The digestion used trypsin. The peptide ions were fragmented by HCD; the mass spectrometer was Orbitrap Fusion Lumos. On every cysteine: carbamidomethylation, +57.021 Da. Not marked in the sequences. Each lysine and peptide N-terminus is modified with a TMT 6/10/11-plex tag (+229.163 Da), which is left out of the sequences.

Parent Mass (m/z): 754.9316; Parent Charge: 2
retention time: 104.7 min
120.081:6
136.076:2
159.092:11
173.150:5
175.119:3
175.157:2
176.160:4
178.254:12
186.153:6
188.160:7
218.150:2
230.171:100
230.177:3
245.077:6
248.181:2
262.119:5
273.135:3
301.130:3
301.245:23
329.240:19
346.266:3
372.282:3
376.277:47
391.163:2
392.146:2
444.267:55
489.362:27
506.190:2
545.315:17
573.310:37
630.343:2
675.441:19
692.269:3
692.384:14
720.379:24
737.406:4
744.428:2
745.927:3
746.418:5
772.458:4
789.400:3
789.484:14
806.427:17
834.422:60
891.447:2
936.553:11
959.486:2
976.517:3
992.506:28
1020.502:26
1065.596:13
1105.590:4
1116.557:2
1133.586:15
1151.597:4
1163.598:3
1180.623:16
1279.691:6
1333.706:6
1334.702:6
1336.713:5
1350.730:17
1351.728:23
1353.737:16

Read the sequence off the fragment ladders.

Precursor record: m/z 754.9316 | charge 2+ | neutral mass 1507.849 Da.

The y-ion series, read from the C-terminus, with a start of 19.018 (water plus a proton):
y1 376.277: +357.259 = K(+229.16)
y2 489.362: +113.085 = L/I
y3 675.441: +186.079 = W
y4 789.484: +114.043 = N
y5 936.553: +147.069 = F
y6 1065.596: +129.043 = E
y7 1180.623: +115.027 = D
Last y -> MH+ (whole peptide): 328.23 = V with the terminal +229.16

b ladder, read from the N-terminal end, beginning with a proton (1.007):
b1 329.240: +328.233 = V with the terminal +229.16
b2 444.267: +115.027 = D
b3 573.310: +129.043 = E
b4 720.379: +147.069 = F
b5 834.422: +114.043 = N
b6 1020.502: +186.080 = W
b7 1133.586: +113.084 = L/I
From the final b ion to the whole peptide (MH+ minus water): 357.26 = K(+229.16)

Result: VDEFNWLK, 1507.844 Da (calculated). These steps cannot tell L from I.

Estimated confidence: very strong
Peak labels:
| m/z | ion |
|---|---|
| 230.171 | cleaved tag |
| 834.422 | b(5) |
| 444.267 | b(2) |
| 376.277 | y(1) |
| 573.310 | b(3) |
| 992.506 | a(6) |
| 489.362 | y(2) |
| 1020.502 | b(6) |
| 720.379 | b(4) |
| 301.245 | a(1) |
| 675.441 | y(3) |
| 329.240 | b(1) |
| 806.427 | a(5) |
| 545.315 | a(3) |
| 1180.623 | y(7) |
| 1133.586 | b(7) |
| 692.384 | a(4) |
| 789.484 | y(4) |
| 1065.596 | y(6) |
| 159.092 | imm W |
| 936.553 | y(5) |
| 245.077 | int(DE) |
| 120.081 | imm F |
| 746.418 | precursor-NH3(2+) |
| 262.119 | int(FN) |
| 1105.590 | a(7) |
| 772.458 | y(4)-NH3 |
| 273.135 | int(NW-CO) |
| 745.927 | precursor-H2O(2+) |
| 301.130 | int(NW) |
| 1163.598 | y(7)-NH3 |
| 392.146 | int(DEF) |
| 506.190 | int(DEFN) |
| 1116.557 | b(7)-NH3 |
| 391.163 | int(EFN) |